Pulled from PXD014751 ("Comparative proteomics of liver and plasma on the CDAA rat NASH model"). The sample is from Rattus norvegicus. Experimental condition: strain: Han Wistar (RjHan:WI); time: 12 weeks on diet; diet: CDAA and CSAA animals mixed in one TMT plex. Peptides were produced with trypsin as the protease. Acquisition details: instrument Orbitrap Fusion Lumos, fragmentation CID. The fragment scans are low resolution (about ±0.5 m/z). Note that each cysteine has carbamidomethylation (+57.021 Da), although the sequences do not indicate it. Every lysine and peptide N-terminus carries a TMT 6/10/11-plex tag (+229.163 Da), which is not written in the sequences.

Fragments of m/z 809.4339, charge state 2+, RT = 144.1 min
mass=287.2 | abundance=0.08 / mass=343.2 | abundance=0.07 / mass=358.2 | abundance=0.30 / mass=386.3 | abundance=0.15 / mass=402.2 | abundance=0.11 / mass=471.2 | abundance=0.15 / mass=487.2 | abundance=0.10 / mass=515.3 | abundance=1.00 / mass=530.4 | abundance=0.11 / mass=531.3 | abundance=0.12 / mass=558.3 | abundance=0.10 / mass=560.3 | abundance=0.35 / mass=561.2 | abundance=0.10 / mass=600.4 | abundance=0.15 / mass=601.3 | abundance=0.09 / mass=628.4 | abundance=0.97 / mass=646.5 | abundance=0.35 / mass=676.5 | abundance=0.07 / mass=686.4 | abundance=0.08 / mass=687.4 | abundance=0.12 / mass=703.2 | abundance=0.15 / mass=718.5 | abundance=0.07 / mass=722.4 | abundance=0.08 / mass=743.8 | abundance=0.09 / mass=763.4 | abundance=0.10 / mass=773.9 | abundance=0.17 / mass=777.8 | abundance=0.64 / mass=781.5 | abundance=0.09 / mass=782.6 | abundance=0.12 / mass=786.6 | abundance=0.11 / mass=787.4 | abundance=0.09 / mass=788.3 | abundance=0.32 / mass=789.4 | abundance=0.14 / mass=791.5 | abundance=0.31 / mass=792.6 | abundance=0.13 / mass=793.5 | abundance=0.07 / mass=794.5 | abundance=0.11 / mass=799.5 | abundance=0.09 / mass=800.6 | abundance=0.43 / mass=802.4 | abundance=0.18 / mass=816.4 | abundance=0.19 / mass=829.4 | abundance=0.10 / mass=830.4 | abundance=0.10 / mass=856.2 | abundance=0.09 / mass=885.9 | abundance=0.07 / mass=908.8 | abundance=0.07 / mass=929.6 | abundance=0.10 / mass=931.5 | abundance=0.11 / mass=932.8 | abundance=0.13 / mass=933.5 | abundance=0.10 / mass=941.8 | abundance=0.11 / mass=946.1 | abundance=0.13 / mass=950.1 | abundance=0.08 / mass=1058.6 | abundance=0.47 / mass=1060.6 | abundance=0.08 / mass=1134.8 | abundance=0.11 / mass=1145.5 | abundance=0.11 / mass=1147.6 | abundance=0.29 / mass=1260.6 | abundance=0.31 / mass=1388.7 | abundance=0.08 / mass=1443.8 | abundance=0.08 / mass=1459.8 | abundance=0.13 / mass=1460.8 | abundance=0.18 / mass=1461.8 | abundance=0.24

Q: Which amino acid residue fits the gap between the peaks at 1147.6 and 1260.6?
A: Gap 113.0: leucine or isoleucine (L/I), residue mass 113.1.

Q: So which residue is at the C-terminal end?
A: R = arginine.

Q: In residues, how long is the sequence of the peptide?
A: 12 residues in total.

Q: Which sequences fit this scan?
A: QLSEELESLNAR - secure

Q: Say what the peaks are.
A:
ion	m/z
y5	560.3
y7	802.4
y8	931.5
y9	1060.6
y10	1147.6
y11	1260.6
b1	358.2
b2	471.2
b3	558.3
b4	687.4
b5	816.4
b6	929.6
b7	1058.6
b8	1145.5
b11	1443.8
y3-NH3	343.2
b5-NH3	799.5
a3	530.4
a5	788.3
p-H2O++	800.6
y5 isotope	561.2

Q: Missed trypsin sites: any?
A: Zero missed sites.

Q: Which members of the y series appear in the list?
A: y5, y7, y8, y9, y10 and y11.